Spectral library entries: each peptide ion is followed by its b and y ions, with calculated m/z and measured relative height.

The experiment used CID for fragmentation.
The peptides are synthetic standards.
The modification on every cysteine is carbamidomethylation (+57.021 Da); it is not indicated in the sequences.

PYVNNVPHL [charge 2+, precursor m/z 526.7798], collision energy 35
233.14	60	y4++
261.12	53	b2+
269.16	17	y2+
360.19	18	b3+
366.21	93	y3+
396.72	3	y7++
461.23	86	b8++
465.28	17	y4+
474.23	10	b4+
478.25	4	y8++
579.32	11	y5+
588.28	8	b5+
687.35	35	b6+
693.37	55	y6+
784.40	9	b7+
792.44	100	y7+
921.46	2	b8+
955.50	16	y8+

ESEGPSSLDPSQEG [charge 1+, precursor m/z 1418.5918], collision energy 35
500.20	17	b5+
517.23	73	y5+
587.23	1	b6+
632.25	39	y6+
745.34	13	y7+
787.35	17	b8+
832.37	25	y8+
902.37	100	b9+
919.40	3	y9+
999.43	2	b10+
1016.45	41	y10+
1073.47	96	y11+
1086.46	13	b11+
1202.52	33	y12+
1214.52	51	b12+
1289.55	8	y13+
1343.56	76	b13+

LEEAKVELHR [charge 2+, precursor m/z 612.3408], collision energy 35
175.12	4	y1+
243.13	24	b2+
312.18	13	y2+
327.19	1	y5++
372.18	13	b3+
391.24	5	y6++
400.21	1	b7++
425.26	29	y3+
426.76	22	y7++
443.21	15	b4+
491.28	44	y8++
525.28	2	b9++
554.30	75	y4+
555.80	36	y9++
571.31	25	b5+
653.37	100	y5+
670.38	20	b6+
781.47	50	y6+
799.42	13	b7+
852.51	36	y7+
912.50	8	b8+
981.55	23	y8+
1049.56	24	b9+

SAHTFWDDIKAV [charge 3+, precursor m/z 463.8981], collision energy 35
159.08	5	b2+
189.12	4	y2+
215.65	1	y4++
272.63	3	b5++
273.17	11	y5++
296.14	2	b3+
317.22	27	y3+
330.68	29	y6++
365.67	78	b6++
397.18	4	b4+
423.18	88	b7++
423.72	84	y7++
430.30	39	y4+
480.70	33	b8++
497.26	1	y8++
537.24	9	b9++
544.25	25	b5+
545.33	100	y5+
547.78	2	y9++
601.29	10	b10++
616.31	4	y10++
636.80	26	b11++
660.36	70	y6+
730.33	23	b6+
845.36	9	b7+
846.44	6	y7+
960.38	4	b8+
1073.47	3	b9+

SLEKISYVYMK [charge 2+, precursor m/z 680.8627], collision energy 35
201.12	4	b2+
278.15	9	y2+
286.18	2	b5++
329.69	1	b6++
330.17	8	b3+
441.22	23	y3+
452.24	2	y7++
458.26	11	b4+
460.76	2	b8++
516.28	15	y8++
540.29	14	y4+
542.29	2	b9++
571.34	61	b5+
580.80	27	y9++
607.81	4	b10++
637.35	16	y10++
658.38	41	b6+
703.35	18	y5+
790.38	100	y6+
821.44	6	b7+
903.46	97	y7+
920.51	22	b8+
1031.56	33	y8+
1083.57	20	b9+
1160.60	20	y9+
1214.61	16	b10+

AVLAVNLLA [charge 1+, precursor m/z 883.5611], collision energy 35
355.23	1	b4+
454.30	3	b5+
529.33	1	y5+
568.35	6	b6+
600.37	3	y6+
681.43	53	b7+
713.46	4	y7+
794.51	100	b8+
812.52	2	y8+

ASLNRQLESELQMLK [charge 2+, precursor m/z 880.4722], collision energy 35
260.20	3	y2+
386.20	1	b4+
391.24	14	y3+
392.23	5	b7++
489.25	2	y8++
500.26	5	b9++
519.30	14	y4+
542.30	9	b5+
545.79	2	y9++
564.79	22	b10++
609.82	2	y10++
621.33	20	b11++
632.38	26	y5+
670.36	7	b6+
685.36	37	b12++
687.87	3	y11++
744.90	3	y12++
750.88	25	b13++
761.42	9	y6+
783.45	23	b7+
801.44	13	y13++
807.42	5	b14++
844.95	10	y14++
848.45	100	y7+
912.49	46	b8+
977.50	14	y8+
999.52	14	b9+
1090.58	6	y9+
1128.56	37	b10+
1218.64	2	y10+
1241.65	30	b11+
1369.71	29	b12+
1488.78	2	y12+
1500.75	25	b13+
1613.83	15	b14+

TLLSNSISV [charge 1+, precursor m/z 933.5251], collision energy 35
328.22	3	b3+
415.26	6	b4+
519.28	6	y5+
529.30	11	b5+
606.31	25	y6+
616.33	29	b6+
719.39	32	y7+
729.41	100	b7+
816.45	53	b8+

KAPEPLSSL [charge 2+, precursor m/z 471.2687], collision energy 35
200.14	7	b2+
219.13	27	y2+
297.19	1	b3+
306.17	17	y3+
362.21	2	b7++
405.72	17	b8++
419.25	1	y4+
426.23	94	b4+
516.30	100	y5+
523.29	1	b5+
636.37	37	b6+
645.35	4	y6+
723.40	45	b7+
742.40	17	y7+
810.44	30	b8+
813.44	1	y8+

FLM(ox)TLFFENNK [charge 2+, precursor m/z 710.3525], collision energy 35
261.16	4	y2+
375.20	8	y3+
408.20	6	b3+
504.24	13	y4+
509.24	7	b4+
580.28	21	y9++
622.33	34	b5+
651.31	32	y5+
769.40	18	b6+
798.38	100	y6+
911.46	13	y7+
916.46	9	b7+
1012.51	24	y8+
1045.51	7	b8+
1159.55	20	y9+
1273.59	2	b10+